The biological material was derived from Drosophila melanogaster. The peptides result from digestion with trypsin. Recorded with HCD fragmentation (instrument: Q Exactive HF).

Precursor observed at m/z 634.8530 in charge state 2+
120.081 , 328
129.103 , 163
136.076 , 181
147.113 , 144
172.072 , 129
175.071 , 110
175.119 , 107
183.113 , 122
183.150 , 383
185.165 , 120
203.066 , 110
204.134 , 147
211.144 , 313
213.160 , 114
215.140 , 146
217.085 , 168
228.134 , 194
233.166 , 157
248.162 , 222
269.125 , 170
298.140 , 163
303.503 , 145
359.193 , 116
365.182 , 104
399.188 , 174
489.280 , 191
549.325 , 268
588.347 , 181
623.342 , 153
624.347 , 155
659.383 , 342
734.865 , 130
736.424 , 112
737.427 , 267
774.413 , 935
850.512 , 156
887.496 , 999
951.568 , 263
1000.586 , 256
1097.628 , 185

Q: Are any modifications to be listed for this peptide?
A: None.

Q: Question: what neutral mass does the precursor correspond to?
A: The m/z less the proton mass (1.00728), all multiplied by 2, is 1267.691 Da.

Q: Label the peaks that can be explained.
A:
b_2: 172.072
y_1: 175.119
int. PL-CO: 183.150
int. PL: 211.144
b_3: 269.125
b_4-NH3: 365.182
y_4: 489.280
y_10 2+: 549.325
y_5: 588.347
y_6: 659.383
y_7: 774.413
y_8: 887.496
y_9: 1000.586
y_10: 1097.628

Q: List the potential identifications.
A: GNPLLDAVNSLR, 99%